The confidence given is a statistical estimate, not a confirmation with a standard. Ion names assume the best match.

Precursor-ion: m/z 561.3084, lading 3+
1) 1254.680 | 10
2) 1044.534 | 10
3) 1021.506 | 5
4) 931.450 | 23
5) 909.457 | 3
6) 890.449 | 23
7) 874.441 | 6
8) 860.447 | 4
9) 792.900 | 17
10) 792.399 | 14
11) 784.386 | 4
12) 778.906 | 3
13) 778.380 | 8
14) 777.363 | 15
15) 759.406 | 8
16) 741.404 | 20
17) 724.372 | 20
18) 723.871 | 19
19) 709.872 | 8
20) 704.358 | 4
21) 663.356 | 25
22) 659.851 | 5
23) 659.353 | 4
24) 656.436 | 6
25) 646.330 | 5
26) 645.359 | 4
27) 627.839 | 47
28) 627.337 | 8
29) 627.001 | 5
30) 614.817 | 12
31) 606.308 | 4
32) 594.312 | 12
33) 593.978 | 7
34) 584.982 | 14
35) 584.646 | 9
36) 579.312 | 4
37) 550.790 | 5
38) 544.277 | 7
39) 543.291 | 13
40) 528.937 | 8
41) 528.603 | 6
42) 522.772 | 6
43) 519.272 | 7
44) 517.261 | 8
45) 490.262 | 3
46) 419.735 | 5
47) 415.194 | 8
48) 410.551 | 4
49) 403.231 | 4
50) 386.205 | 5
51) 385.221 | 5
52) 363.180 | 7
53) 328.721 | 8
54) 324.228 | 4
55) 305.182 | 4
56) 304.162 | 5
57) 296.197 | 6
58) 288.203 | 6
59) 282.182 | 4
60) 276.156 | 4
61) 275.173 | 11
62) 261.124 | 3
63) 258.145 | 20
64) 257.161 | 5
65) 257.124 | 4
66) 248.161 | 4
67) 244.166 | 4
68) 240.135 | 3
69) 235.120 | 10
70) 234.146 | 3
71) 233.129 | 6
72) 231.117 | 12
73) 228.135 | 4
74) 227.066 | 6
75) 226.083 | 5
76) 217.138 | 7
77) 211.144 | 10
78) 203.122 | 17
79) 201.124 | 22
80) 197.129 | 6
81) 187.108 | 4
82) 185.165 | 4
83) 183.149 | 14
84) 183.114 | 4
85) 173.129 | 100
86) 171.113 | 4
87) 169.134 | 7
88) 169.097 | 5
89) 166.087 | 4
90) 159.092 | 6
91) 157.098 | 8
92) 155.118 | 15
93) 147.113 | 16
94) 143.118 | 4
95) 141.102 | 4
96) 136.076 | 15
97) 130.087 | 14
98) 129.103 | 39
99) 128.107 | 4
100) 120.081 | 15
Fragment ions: 173.129 [a(2)] | 627.839 [y(12)^2] | 129.103 [y(1)-H2O] | 663.356 [y(13)^2] | 931.450 [y(9)] | 201.124 [b(2)] | 258.145 [b(3)] | 741.404 [y(15)^2] | 147.113 [y(1)] | 130.087 [y(1)-NH3] | 1044.534 [y(10)] | 1254.680 [y(12)] | 517.261 [y(5)] | 415.194 [GN(deam)NK internal] | 759.406 [y(7)] | 522.772 [y(10)^2] | 305.182 [y(3)] | 282.182 [APL internal] | 645.359 [y(6)] | 183.114 [b(2)-H2O] | 228.135 [GVA internal] | 579.312 [y(11)^2] | 324.228 [PLL internal] | 234.146 [y(2)] | 240.135 [b(3)-H2O]
Sequence: SLGVAPLLGN(deam)NKPDASK
Reliability: high, 95%
Close rivals: SLGVAPLLGNN(deam)KPDASK [very low, 5%]
Mods: deamidation on N10; Precursor error: -0.8 ppm; Explained intensity: 42%; Cleavages seen: 13 of 16; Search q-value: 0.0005; Protein: Transport and Golgi organization protein 1 homolog (Mia3, Q8BI84); Position in protein: 559-575; Measured neutral mass: 1680.903 Da

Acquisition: The sample under study is from Mus musculus. The digest was prepared with trypsin. Measured on Q Exactive (HCD).